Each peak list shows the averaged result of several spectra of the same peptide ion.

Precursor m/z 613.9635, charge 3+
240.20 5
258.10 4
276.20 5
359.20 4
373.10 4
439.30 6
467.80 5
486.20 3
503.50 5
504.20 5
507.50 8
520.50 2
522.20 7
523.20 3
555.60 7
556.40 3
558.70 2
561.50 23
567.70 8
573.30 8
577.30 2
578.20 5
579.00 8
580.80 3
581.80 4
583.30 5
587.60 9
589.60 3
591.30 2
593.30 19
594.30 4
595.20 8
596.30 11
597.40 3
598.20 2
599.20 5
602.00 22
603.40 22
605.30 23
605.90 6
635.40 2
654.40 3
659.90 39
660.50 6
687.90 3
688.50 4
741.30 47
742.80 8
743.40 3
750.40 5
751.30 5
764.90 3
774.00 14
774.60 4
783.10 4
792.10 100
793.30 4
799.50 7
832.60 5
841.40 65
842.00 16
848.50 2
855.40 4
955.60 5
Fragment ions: y2 (276.20), b4 (359.20), y8^2 (467.80), b5-18 (504.20), b5 (522.20), b5 13C (523.20), y15^3 (561.50), y16^3 (595.20), y11^2 (603.40), b6 (635.40), y12^2 (659.90), y13^2 (741.30), b15-18^2 (774.00), y14^2 (792.10), y15^2 (841.40)
Ranking:
  GTVTYIAEAGSYHVDEK - firm, 99%
Molecular formula: C81H122N20O29
Matched intensity: 55%
Bonds covered: 8 of 16
Protein match: V-type proton ATPase catalytic subunit A (vma1, P31406)
Residues: 182-198
Order not fixed by the main ion series: A7-A9, G10-D15, E16-K17

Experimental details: Biological source: Schizosaccharomyces pombe. The peptide ions were fragmented by CID. Fragment m/z values are accurate only to about 0.5.